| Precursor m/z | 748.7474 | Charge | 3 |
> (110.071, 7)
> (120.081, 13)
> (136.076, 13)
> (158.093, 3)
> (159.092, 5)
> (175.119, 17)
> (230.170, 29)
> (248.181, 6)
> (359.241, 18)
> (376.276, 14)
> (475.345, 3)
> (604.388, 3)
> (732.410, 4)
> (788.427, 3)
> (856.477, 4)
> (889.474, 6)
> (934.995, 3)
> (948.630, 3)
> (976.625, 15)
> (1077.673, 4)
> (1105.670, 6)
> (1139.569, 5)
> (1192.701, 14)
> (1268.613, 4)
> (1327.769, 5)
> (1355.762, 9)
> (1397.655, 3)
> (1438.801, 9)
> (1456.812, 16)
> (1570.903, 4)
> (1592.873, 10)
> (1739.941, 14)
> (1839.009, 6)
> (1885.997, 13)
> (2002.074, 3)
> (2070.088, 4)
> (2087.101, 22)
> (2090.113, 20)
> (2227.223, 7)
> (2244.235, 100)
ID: [+229.1629]-FK[+229.1629]LEESYTLNSDLAR 99%
Error: +0.0 ppm; Share of listed intensity explained: 69%; Bonds covered: 8 of 14; From protein: Leukocyte elastase inhibitor (SERPINB1, P30740)
Peak annotations:
m/z 120.081: imm F
m/z 136.076: imm Y
m/z 158.093: y1-NH3
m/z 175.119: y1
m/z 230.170: whole tag
m/z 359.241: y3
m/z 788.427: y7
m/z 889.474: y8
m/z 934.995: b12-NH3++
m/z 948.630: a4
m/z 976.625: b4
m/z 1077.673: a5
m/z 1105.670: b5
m/z 1139.569: y10
m/z 1192.701: b6
m/z 1268.613: y11
m/z 1327.769: a7
m/z 1355.762: b7
m/z 1397.655: y12
m/z 1438.801: b8-H2O
m/z 1456.812: b8
m/z 1885.997: b12
m/z 2244.235: precursor

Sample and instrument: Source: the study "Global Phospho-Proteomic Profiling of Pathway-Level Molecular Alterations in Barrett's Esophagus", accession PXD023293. The origin of the sample is Homo sapiens. The sample: material: esophageal biopsy; multiplexed: Barrett's esophagus, paired adjacent normal and non-Barrett's control biopsies. Cleavage enzyme: trypsin. For these measurements the instrument was Q Exactive HF-X. Note that fragments of known charge are reported as if singly charged.